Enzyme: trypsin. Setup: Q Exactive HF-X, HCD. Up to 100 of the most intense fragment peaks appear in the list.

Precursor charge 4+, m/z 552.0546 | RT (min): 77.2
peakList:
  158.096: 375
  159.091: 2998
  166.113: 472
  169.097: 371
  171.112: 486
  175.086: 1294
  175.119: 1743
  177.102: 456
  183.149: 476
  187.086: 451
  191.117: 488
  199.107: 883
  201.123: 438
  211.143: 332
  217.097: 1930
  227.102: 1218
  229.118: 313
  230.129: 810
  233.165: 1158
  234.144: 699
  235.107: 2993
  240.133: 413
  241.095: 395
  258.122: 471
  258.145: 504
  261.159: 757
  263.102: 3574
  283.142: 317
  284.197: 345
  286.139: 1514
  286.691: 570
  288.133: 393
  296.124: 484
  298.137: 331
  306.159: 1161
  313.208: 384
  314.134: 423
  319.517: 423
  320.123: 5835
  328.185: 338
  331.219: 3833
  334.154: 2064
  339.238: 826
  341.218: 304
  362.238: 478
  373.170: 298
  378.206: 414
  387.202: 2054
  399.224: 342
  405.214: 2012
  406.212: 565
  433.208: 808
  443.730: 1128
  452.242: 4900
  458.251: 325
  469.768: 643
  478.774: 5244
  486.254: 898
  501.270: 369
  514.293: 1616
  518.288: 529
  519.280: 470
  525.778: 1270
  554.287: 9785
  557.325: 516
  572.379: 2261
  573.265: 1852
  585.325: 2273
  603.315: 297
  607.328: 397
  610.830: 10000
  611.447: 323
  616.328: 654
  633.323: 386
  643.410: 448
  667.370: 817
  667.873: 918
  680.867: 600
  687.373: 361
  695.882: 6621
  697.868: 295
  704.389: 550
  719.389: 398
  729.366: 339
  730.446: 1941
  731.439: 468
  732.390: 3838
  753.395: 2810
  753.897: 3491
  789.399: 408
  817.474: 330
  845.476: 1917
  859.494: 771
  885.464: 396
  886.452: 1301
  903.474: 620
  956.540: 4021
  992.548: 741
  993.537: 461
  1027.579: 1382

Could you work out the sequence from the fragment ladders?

Taking the precursor at m/z 552.0546 with its charge of 4+, we get a neutral mass of 2204.189 Da.

In the y series, reading runs from the C-terminus and begins at water plus a proton (19.018):
y2 234.144: +215.126 = maybe K + S; order not shown
y3 362.238: +128.094 = K
y5 572.379: +210.141 = maybe L/I + P; order not shown
y6 643.410: +71.031 = A
y7 730.446: +87.036 = S
y8 859.494: +129.048 = E
y9 956.540: +97.046 = P
y10 1027.579: +71.039 = A
Spacing between the final y ion and MH+: 1177.62 = a stretch of undetermined residues

b series, reading in from the N-terminus, initial value a proton (1.007):
b2 258.145: +257.138 = maybe E + K, or R + T; order not shown
b3 373.170: +115.025 = D
b4 486.254: +113.084 = L/I
b5 585.325: +99.071 = V
b6 732.390: +147.065 = F
b7 845.476: +113.086 = L/I
b8 992.548: +147.072 = F

Across the two ladders, b 992.548 to the complement of y 1027.579: 186.08 = W

What the steps support is <gap 257.138>DLVFLFWAPESA<gap 210.141>K<gap 215.126>; they leave the rest open. Any L could be I.

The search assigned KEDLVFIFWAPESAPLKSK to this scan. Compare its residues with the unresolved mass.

257.138 Da is KE, whose residues add up to 257.138.
210.141 Da is PL, whose residues add up to 210.137.
215.126 Da is SK, whose residues add up to 215.127.
Its calculated mass is 2204.188 Da, and the precursor gives 2204.189.

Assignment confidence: 99%
Peak assignments: 234.144 = y_2 | 362.238 = y_3 | 572.379 = y_5 | 286.691 = y_5²⁺ | 643.410 = y_6 | 730.446 = y_7 | 859.494 = y_8 | 956.540 = y_9 | 478.774 = y_9²⁺ | 319.517 = y_9³⁺ | 1027.579 = y_10 | 514.293 = y_10²⁺ | 607.328 = y_11²⁺ | 680.867 = y_12²⁺ | 258.145 = b_2 | 373.170 = b_3 | 187.086 = b_3²⁺ | 486.254 = b_4 | 585.325 = b_5 | 732.390 = b_6 | 845.476 = b_7 | 992.548 = b_8 | 313.208 = y_6-H2O²⁺ | 469.768 = y_9-H2O²⁺ | 240.133 = b_2-H2O | 616.328 = b_10-H2O²⁺ | 729.366 = b_12-H2O²⁺ | 557.325 = a_5 | 296.124 = int(PES-H2O) | 298.137 = int(APE) | 314.134 = int(PES) | 328.185 = int(DLV) | 339.238 = int(PLK) | 159.091 = imm W